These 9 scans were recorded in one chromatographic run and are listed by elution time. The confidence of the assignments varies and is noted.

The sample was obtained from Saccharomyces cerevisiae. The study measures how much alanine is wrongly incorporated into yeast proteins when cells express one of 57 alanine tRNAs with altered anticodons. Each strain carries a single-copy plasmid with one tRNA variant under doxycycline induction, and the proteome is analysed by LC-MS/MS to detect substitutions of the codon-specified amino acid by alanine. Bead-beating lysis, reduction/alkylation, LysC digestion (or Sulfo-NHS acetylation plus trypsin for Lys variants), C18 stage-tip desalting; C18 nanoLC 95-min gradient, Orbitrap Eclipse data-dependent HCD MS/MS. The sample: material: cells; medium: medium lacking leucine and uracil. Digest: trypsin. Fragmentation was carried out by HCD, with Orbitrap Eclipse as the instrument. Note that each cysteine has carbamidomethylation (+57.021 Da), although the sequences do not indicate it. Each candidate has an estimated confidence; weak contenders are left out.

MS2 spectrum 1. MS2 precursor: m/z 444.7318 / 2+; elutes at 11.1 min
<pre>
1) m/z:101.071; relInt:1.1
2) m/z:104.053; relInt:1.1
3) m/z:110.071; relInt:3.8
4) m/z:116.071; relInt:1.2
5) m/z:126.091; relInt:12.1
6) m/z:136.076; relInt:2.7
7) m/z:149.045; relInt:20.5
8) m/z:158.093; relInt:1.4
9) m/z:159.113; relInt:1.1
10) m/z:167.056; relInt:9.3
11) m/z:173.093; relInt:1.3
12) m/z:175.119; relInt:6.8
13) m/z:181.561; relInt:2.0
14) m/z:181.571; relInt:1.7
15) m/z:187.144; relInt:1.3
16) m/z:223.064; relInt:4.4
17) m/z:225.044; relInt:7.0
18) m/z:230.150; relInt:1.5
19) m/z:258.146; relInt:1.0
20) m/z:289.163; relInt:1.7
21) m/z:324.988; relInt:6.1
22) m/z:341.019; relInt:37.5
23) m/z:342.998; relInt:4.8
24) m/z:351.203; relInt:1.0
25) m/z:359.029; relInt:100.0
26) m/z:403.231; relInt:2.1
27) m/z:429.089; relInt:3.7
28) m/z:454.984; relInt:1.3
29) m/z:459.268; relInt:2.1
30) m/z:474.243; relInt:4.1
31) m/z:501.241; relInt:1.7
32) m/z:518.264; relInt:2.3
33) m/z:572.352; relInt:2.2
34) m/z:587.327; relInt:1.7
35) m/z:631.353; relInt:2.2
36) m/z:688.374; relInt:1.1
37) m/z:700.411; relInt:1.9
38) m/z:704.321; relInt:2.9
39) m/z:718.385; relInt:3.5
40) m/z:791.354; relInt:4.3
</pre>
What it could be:
* EATLNNAR, probability 85%
Annotation: [(158.093, "y1-NH3"), (173.093, "a2"), (175.119, "y1"), (474.243, "y4"), (587.327, "y5"), (688.374, "y6")]

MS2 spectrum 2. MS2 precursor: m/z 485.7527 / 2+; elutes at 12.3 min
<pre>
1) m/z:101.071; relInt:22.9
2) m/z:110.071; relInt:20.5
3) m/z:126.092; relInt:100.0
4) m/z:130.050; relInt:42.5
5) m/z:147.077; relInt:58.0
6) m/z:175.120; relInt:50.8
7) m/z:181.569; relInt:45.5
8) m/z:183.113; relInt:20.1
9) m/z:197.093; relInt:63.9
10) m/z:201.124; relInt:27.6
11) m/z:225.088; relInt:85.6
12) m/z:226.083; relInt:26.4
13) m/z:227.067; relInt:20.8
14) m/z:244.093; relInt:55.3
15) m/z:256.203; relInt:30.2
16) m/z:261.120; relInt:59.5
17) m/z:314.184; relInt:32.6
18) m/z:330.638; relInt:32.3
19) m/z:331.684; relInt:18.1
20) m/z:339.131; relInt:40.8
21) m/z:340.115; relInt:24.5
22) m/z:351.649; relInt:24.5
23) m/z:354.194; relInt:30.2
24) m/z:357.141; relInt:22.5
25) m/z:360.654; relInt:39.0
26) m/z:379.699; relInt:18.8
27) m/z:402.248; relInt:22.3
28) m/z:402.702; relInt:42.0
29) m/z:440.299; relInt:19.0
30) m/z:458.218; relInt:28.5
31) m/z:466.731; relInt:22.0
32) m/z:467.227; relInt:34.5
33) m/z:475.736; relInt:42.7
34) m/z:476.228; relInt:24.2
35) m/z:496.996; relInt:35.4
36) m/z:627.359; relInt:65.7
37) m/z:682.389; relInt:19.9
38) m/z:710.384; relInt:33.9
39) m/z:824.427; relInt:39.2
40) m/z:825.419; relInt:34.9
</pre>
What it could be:
* EVDPQGK(ac)R, probability 45%
Annotation: [(101.071, "immonium Q"), (126.092, "immonium K(ac)-NH3"), (175.120, "y1"), (201.124, "a2"), (314.184, "y5²⁺"), (402.248, "y3"), (627.359, "y5"), (824.427, "y7-NH3")]

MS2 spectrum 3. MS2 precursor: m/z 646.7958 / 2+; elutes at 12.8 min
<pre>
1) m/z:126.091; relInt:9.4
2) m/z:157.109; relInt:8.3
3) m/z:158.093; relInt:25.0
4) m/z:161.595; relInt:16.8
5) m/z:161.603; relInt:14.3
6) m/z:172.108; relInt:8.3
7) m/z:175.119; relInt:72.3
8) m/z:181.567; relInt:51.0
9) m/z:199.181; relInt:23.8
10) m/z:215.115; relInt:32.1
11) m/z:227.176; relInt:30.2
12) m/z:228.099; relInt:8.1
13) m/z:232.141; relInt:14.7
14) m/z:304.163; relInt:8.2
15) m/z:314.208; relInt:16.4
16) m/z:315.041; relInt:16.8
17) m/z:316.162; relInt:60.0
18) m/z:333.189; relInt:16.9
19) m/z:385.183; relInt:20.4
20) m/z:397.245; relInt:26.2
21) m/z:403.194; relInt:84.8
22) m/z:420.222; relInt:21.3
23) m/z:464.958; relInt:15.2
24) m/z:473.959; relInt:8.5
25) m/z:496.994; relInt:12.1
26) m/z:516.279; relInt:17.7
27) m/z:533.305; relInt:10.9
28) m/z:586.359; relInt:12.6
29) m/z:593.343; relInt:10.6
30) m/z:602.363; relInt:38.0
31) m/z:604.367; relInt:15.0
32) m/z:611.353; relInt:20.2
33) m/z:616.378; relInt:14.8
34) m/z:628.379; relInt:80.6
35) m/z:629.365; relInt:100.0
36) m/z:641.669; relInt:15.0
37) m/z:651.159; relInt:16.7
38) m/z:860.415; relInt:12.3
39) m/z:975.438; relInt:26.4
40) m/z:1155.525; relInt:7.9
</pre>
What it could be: unassigned

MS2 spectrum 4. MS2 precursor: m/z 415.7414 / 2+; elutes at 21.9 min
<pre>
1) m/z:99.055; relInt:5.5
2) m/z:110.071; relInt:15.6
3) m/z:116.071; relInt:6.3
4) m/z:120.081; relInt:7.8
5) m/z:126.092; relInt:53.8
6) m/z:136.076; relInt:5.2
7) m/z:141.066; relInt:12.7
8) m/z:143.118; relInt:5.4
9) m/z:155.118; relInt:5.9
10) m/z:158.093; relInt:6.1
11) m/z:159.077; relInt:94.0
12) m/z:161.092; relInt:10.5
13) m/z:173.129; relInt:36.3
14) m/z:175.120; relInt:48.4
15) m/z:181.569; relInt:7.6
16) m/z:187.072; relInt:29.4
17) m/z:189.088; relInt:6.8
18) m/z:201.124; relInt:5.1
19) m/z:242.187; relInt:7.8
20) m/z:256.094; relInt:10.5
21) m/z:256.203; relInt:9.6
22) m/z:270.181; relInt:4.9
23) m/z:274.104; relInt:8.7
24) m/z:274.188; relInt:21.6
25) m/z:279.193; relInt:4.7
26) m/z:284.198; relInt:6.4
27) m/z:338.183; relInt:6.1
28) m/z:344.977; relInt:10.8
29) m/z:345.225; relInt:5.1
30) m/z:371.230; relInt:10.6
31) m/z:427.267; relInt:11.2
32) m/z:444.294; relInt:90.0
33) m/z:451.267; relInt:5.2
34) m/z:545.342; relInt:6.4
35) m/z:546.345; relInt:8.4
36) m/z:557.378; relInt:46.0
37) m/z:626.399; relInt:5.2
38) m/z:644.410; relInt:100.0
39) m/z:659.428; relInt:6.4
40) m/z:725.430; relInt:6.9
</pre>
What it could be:
* DASIK(ac)VR, probability 90%
Annotation: [(126.092, "immonium K(ac)-NH3"), (143.118, "immonium K(ac)"), (158.093, "y1-NH3"), (159.077, "a2"), (173.129, "internal-SI-CO"), (175.120, "y1"), (187.072, "b2"), (201.124, "internal-SI"), (242.187, "internal-K(ac)V-CO"), (256.094, "b3-H2O"), (256.203, "internal-IK(ac)-CO"), (270.181, "internal-K(ac)V"), (274.104, "b3"), (274.188, "y2"), (279.193, "y4²⁺"), (284.198, "internal-IK(ac)"), (371.230, "internal-SIK(ac)"), (427.267, "y3-NH3"), (444.294, "y3"), (557.378, "y4"), (626.399, "y5-H2O"), (644.410, "y5")]

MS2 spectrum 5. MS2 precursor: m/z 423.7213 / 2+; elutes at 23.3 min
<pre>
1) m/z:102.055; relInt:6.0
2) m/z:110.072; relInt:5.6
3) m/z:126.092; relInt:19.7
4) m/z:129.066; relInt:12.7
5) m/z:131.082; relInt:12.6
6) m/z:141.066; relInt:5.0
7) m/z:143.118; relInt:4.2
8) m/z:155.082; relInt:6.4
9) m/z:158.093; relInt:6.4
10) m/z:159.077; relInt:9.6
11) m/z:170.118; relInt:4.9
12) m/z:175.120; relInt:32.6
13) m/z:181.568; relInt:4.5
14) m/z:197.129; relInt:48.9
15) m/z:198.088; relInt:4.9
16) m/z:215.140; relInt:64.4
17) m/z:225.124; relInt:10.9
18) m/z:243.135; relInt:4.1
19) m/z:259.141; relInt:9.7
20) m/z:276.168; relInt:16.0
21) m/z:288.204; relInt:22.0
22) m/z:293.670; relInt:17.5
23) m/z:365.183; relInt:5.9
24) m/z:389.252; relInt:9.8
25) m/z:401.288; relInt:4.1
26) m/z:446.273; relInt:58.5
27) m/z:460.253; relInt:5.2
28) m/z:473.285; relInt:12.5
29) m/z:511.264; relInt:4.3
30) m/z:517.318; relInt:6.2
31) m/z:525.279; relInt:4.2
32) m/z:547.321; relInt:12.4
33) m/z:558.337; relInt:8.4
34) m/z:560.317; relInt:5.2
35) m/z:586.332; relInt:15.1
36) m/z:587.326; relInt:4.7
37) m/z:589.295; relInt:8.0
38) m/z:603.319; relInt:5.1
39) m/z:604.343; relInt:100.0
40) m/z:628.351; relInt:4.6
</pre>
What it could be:
* SGLEGDIR, probability 80%
Annotation: [(102.055, "immonium E"), (158.093, "y1-NH3"), (175.120, "y1"), (288.204, "y2"), (460.253, "y4"), (589.295, "y5")]

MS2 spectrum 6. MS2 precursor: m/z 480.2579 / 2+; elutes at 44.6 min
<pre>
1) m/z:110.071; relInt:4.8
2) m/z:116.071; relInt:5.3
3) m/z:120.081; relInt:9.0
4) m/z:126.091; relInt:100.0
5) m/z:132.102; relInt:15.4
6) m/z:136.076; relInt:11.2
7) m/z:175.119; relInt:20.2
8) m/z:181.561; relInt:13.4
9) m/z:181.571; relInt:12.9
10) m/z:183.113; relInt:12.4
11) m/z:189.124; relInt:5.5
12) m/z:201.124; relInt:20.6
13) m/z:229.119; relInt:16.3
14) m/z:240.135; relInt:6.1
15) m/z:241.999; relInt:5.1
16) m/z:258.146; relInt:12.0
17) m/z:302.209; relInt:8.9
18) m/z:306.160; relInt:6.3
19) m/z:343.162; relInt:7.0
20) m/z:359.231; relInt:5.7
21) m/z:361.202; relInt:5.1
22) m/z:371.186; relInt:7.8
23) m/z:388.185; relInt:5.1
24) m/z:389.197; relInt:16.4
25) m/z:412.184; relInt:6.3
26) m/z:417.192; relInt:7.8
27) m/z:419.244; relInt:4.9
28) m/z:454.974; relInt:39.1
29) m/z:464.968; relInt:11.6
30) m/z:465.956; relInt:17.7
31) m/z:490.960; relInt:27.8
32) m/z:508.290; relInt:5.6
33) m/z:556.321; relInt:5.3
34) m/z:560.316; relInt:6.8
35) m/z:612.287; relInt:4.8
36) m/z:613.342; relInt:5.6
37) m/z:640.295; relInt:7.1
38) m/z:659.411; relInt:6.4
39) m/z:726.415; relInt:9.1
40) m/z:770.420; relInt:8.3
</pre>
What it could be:
* EVIDNSK(ac)L, probability 60%
Annotation: [(126.091, "immonium K(ac)-NH3"), (132.102, "y1"), (201.124, "a2"), (229.119, "b2"), (302.209, "y2"), (640.295, "b6-H2O")]

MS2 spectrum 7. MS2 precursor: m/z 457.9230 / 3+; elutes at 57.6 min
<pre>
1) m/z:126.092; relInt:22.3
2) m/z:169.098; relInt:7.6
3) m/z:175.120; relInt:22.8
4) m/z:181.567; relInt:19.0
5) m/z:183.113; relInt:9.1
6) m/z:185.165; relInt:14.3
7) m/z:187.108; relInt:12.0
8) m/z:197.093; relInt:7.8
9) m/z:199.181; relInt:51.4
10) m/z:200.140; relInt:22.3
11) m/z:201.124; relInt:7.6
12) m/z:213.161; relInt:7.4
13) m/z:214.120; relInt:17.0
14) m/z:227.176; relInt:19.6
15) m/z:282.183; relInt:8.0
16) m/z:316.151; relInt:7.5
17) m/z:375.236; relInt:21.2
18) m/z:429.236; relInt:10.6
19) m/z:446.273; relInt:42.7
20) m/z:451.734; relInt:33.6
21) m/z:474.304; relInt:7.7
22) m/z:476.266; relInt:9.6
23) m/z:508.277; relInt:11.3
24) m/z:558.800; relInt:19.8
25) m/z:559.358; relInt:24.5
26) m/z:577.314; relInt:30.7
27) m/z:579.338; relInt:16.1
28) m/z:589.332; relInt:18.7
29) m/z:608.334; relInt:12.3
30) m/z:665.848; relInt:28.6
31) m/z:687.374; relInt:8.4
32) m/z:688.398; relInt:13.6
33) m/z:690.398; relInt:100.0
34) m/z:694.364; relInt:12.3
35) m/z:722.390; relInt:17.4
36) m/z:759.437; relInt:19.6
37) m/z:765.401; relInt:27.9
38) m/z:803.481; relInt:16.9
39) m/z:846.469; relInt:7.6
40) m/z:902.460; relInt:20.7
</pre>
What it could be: unidentified

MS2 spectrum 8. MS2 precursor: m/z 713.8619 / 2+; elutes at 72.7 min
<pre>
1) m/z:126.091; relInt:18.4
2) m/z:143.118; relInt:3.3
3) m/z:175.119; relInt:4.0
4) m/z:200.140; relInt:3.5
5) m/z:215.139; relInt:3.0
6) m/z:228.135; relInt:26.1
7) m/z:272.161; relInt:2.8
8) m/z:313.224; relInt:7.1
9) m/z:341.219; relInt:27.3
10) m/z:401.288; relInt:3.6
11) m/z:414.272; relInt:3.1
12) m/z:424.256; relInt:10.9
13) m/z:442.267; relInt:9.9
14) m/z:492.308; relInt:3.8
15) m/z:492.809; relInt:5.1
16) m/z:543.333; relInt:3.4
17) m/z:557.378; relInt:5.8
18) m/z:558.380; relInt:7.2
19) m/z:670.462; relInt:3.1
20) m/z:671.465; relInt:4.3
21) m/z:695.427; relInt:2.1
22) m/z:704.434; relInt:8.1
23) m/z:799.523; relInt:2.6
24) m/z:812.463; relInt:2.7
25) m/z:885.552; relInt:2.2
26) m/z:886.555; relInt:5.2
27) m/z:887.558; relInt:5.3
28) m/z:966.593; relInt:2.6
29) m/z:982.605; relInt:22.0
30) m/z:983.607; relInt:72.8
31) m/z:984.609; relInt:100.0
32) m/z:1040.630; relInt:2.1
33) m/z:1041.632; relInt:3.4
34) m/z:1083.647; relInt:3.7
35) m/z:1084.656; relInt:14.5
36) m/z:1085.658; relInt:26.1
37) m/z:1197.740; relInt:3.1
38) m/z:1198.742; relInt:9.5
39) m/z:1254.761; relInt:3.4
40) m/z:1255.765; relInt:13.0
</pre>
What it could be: no reliable match

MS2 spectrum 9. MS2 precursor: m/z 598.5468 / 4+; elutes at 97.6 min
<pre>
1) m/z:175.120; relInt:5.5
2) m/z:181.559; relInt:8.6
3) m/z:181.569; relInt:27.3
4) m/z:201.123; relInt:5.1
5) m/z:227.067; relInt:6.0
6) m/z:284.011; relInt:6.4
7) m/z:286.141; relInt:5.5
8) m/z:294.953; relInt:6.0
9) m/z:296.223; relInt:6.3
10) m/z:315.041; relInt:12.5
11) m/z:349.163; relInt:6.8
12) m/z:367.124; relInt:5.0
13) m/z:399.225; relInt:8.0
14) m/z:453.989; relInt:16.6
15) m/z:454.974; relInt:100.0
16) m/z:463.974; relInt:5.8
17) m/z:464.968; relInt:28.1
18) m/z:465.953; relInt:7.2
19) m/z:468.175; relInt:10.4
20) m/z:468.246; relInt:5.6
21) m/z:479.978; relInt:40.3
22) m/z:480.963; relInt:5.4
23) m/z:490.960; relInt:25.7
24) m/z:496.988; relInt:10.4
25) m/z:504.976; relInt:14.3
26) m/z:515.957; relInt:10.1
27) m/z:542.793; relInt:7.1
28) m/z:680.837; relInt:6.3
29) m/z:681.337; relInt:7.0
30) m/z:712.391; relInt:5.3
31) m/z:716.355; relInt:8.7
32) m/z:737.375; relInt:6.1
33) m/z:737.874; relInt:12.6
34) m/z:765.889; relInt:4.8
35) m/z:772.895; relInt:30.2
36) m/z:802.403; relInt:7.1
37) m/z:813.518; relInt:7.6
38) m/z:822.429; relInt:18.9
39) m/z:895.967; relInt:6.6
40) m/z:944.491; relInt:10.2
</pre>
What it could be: none found